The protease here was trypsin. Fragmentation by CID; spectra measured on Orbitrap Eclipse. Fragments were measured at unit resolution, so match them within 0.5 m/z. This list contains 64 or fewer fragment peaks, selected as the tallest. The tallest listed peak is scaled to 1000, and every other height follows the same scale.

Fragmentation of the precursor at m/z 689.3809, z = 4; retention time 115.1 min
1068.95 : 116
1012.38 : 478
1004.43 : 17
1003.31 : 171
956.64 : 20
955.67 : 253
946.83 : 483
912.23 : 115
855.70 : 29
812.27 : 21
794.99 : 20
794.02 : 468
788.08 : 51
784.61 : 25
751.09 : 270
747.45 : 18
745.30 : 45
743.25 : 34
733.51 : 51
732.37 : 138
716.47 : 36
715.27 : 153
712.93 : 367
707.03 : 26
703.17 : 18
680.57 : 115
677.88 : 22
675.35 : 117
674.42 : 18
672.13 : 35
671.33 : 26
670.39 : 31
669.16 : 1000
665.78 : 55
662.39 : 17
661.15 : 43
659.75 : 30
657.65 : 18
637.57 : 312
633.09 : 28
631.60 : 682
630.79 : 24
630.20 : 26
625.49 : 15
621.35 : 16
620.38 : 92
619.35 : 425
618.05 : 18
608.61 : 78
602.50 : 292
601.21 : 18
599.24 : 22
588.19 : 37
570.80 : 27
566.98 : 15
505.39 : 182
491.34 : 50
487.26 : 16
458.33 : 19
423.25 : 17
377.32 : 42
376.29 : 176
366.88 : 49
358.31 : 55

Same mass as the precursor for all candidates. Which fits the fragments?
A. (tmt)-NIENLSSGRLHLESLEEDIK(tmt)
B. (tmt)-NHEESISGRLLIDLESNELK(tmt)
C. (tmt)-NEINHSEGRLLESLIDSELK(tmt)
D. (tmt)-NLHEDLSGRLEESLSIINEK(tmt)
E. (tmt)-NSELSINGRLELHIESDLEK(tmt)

Answer: D, (tmt)-NLHEDLSGRLEESLSIINEK(tmt). For the b and y ions, the match counts are 12 for A, 12 for B, 10 for C, 24 for D and 17 for E.

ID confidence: 99%
Assignments: [(358.31, "y1-H2O"), (366.88, "y4 2+"), (376.29, "y1"), (377.32, "y1 M+1"), (505.39, "y2"), (619.35, "y3"), (620.38, "y3 M+1"), (631.60, "y9 2+"), (637.57, "b15 3+"), (675.35, "b16 3+"), (712.93, "b17 3+"), (715.27, "y4-NH3 or y17-H2O 3+"), (732.37, "y4"), (733.51, "y4 M+1"), (751.09, "b18 3+"), (794.02, "b19 3+"), (855.70, "b13 2+"), (912.23, "b14 2+"), (955.67, "b15 2+"), (1003.31, "b16-H2O 2+"), (1012.38, "b16 2+"), (1068.95, "b17 2+")]